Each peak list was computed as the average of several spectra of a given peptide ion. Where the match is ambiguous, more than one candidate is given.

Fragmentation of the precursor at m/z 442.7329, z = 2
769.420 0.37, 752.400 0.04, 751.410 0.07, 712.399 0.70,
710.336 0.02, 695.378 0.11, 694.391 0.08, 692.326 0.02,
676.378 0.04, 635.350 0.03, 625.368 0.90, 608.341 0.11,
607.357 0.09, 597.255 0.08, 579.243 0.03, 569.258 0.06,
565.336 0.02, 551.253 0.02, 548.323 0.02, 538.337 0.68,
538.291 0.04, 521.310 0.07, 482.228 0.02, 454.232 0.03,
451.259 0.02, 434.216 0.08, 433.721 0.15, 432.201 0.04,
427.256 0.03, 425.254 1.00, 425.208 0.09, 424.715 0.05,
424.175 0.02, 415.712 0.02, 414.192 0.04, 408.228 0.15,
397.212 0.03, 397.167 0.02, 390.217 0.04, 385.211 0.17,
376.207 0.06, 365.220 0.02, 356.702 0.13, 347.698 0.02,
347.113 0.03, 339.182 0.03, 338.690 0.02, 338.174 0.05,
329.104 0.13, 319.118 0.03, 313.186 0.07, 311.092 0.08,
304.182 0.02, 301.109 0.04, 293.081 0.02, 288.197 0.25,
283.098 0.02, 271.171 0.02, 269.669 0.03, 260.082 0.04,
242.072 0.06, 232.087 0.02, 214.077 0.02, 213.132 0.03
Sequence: N[+0.9840]GSSLHLR (confident)
Calculated monoisotopic mass: 883.4512 Da; Explained intensity: 88%
Peak annotations:
| m/z | ion |
|---|---|
| 288.20 | y2+ |
| 425.25 | y3+ |
| 538.34 | y4+ |
| 269.67 | y4++ |
| 625.37 | y5+ |
| 313.19 | y5++ |
| 712.40 | y6+ |
| 356.70 | y6++ |
| 769.42 | y7+ |
| 385.21 | y7++ |
| 260.08 | b3+ |
| 347.11 | b4+ |
| 597.26 | b6+ |
| 710.34 | b7+ |
| 271.17 | y2-NH3+ |
| 408.23 | y3-NH3+ |
| 521.31 | y4-NH3+ |
| 607.36 | y5-H2O+ |
| 608.34 | y5-NH3+ |
| 304.18 | y5-H2O++ |
| 694.39 | y6-H2O+ |
| 695.38 | y6-NH3+ |
| 347.70 | y6-H2O++ |
| 751.41 | y7-H2O+ |
| 752.40 | y7-NH3+ |
| 376.21 | y7-H2O++ |
| 242.07 | b3-H2O+ |
| 329.10 | b4-H2O+ |
| 579.24 | b6-H2O+ |
| 692.33 | b7-H2O+ |
| 232.09 | a3+ |
| 319.12 | a4+ |
| 569.26 | a6+ |
| 433.72 | precursor-H2O++ |
| 434.22 | precursor-NH3++ |
| 338.17 | int. SLH |
| 425.21 | int. SSLH |
| 451.26 | int. SLHL |

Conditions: The sample comes from Zea mays. Acquired with CID fragmentation.